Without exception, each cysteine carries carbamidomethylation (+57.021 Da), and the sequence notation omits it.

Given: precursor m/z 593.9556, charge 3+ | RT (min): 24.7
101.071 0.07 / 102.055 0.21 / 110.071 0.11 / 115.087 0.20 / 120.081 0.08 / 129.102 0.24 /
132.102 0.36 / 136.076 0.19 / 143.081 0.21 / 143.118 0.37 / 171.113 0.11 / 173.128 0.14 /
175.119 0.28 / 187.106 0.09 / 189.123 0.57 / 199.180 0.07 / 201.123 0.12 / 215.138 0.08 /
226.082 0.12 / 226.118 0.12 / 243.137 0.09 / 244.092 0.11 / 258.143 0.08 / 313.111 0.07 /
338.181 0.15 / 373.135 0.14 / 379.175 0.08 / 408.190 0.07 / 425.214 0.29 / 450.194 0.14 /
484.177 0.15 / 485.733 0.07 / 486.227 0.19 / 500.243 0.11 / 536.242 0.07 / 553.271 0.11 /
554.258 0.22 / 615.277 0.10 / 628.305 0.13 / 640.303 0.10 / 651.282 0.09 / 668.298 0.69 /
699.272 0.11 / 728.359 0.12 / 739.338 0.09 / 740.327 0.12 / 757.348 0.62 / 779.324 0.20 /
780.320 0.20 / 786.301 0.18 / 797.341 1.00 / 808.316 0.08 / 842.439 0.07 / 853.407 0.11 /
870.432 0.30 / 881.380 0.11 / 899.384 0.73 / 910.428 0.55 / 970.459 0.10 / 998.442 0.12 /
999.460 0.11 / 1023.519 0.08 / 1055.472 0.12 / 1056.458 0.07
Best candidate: AANKDQELIENESYR
Confidence in the match: very high, 99%
Elemental formula: C74H118N22O29
Calculated mass: 1778.8435 Da
Error: +0.8 ppm
Explained intensity: 55%
Bonds covered: 11 of 14
Residues whose order the peaks leave open: N3-D5
Explained peaks: imm. Q = 101.071 | imm. E = 102.055 | a2 = 115.087 | imm. Y = 136.076 | b2 = 143.081 | y1 = 175.119 | DQ internal = 244.092 | y2 = 338.181 | DQE internal = 373.135 | b7^2 = 379.175 | y3-NH3 = 408.190 | y3 = 425.214 | NKDQ internal = 486.227 | b5 = 500.243 | y4-H2O = 536.242 | y4 = 554.258 | b6 = 628.305 | y5 = 668.298 | b7-H2O = 739.338 | b7-NH3 = 740.327 | b7 = 757.348 | y6-H2O = 779.324 | y6-NH3 = 780.320 | y6 = 797.341 | a8 = 842.439 | b8-NH3 = 853.407 | b8 = 870.432 | y7 = 910.428 | y8 = 1023.519

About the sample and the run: The sample: run type: standard. Fragmentation type: HCD. The sample consists of synthetic peptides.